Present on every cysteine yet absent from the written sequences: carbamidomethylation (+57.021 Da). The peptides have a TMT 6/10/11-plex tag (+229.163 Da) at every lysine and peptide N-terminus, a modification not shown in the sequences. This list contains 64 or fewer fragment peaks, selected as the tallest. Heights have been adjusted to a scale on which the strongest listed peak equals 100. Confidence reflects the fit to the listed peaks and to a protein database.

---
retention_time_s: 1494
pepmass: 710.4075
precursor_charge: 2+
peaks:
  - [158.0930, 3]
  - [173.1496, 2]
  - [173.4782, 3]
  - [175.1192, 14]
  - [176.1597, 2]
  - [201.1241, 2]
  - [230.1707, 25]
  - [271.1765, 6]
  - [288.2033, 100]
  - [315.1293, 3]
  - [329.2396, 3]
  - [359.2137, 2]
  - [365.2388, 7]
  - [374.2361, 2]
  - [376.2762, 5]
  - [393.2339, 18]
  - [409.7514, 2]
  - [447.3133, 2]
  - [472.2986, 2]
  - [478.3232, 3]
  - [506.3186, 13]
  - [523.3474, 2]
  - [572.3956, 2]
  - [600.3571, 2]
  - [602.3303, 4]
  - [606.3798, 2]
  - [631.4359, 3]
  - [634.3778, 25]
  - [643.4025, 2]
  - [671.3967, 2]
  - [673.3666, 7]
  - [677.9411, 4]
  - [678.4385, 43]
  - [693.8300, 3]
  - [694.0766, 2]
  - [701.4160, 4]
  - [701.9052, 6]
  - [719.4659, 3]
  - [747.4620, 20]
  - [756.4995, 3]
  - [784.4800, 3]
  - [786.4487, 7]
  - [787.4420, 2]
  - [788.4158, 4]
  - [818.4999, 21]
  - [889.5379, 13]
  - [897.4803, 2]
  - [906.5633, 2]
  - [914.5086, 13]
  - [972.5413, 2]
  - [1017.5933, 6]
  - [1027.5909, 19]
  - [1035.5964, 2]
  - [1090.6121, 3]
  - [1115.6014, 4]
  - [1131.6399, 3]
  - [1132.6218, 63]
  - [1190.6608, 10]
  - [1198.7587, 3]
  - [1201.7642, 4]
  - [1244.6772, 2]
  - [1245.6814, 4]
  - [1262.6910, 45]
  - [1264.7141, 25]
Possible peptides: {"YLQLAAQDIR": "90%"}
PTMs: only the fixed ones | Cleavages seen: 9 of 9 | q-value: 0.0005 | Source protein: Golgi apparatus protein 1 (CHLRE_12g512000v5, A0A2K3D2H8) | Position in protein: 552-561 | Organism: Chlamydomonas reinhardtii | Measured neutral mass: 1418.800 Da | Residues whose order the peaks leave open: none
Explained peaks: 158.09 y(1)-NH3, 175.12 y(1), 230.17 intact tag, 271.18 y(2)-NH3, 288.20 y(2), 315.13 internal-AQD, 365.24 a(1), 393.23 b(1), 478.32 a(2), 506.32 b(2), 602.33 y(5), 606.38 a(3), 634.38 b(3), 673.37 y(6), 701.91 precursor-NH3²⁺, 719.47 a(4), 747.46 b(4), 786.45 y(7), 818.50 b(5), 889.54 b(6), 897.48 y(8)-NH3, 914.51 y(8), 1017.59 b(7), 1027.59 y(9), 1115.60 b(8)-NH3, 1132.62 b(8)

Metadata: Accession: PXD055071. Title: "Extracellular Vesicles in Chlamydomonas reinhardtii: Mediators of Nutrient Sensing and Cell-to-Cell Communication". Sample from Chlamydomonas reinhardtii. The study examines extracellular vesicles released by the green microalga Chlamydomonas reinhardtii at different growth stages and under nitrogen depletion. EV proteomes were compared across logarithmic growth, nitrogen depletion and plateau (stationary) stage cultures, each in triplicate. Experimental condition: material: extracellular vesicles from culture medium. Protease used: trypsin. Fragmentation was carried out by HCD, with Orbitrap Fusion as the instrument.